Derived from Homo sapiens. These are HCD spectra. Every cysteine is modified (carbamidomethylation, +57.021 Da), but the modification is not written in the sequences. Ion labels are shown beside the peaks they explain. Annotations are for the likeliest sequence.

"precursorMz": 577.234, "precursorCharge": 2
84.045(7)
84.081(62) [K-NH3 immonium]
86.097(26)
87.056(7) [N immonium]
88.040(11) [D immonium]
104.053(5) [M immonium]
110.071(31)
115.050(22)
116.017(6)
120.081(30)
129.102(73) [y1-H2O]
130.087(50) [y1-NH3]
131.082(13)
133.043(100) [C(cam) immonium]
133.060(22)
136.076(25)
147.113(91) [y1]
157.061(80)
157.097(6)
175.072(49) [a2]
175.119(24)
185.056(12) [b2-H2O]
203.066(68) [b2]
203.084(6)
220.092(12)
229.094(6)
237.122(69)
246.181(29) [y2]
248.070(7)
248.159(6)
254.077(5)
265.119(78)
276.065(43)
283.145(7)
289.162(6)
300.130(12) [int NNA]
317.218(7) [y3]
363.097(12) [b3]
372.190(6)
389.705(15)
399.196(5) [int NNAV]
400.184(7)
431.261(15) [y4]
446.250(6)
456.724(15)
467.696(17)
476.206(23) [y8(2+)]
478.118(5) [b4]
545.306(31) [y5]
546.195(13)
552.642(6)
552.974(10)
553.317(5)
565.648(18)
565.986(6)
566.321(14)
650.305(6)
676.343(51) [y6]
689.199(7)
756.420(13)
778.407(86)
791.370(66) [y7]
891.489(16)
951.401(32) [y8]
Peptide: SDCDMNNAVK 0.99
Modified residues: only the fixed ones
Calculated monoisotopic mass: 1152.4540 Da
Matched intensity: 50%
Source protein: 4-trimethylaminobutyraldehyde dehydrogenase (ALDH9A1, P49189)
Residues: 265-274
Organism: Homo sapiens
Measured neutral mass: 1152.453 Da
Residues the ladder does not order: S1-D2